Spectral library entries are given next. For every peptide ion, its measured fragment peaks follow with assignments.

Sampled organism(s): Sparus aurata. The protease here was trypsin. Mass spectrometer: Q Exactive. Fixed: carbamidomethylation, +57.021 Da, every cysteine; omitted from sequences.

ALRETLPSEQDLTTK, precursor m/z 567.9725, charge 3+
129.102(14) (y1-H2O)
130.086(8) (y1-NH3)
136.075(4)
147.112(16) (y1)
157.097(10) (internal PS-CO)
157.133(5) (a2)
167.081(8) (internal PS-H2O)
185.091(13) (internal PS)
185.128(4) (b2)
200.138(9)
201.122(22) (internal DL-CO)
229.117(6) (internal DL)
240.097(3)
244.092(4) (internal QD)
244.164(9)
247.107(4)
248.159(17) (y2)
272.165(6)
277.156(4) (b5-H2O(2+))
286.162(4) (b5(2+))
296.123(5) (internal PSE-H2O)
314.133(4) (internal PSE)
319.701(7)
328.706(32)
341.229(5) (b3)
349.206(18) (y3)
355.123(5)
377.233(3)
442.191(5) (internal PSEQ)
460.165(3) (internal SEQD)
462.290(14) (y4)
470.270(5) (b4)
500.748(5) (y9-H2O(2+))
509.754(46) (y9(2+))
527.291(7)
543.322(12) (a5)
553.306(11) (b5-H2O)
557.217(9) (internal PSEQD)
570.333(4)
571.317(51) (b5)
577.317(16) (y5)
612.379(9)
613.373(3)
640.374(21)
656.406(54) (a6)
666.389(4) (b6-H2O)
668.370(3)
684.400(100) (b6)
687.365(4) (y6-H2O)
688.348(9) (y6-NH3)
691.375(3)
705.374(19) (y6)
816.406(6) (y7-H2O)
834.416(20) (y7)
850.474(5) (b8-H2O)
868.484(5) (b8)
903.438(6) (y8-H2O)
906.462(8)
907.410(4)
921.447(40) (y8)
931.432(14)
997.529(4) (b9)
1000.489(9) (y9-H2O)
1018.500(33) (y9)
How sure: 0.99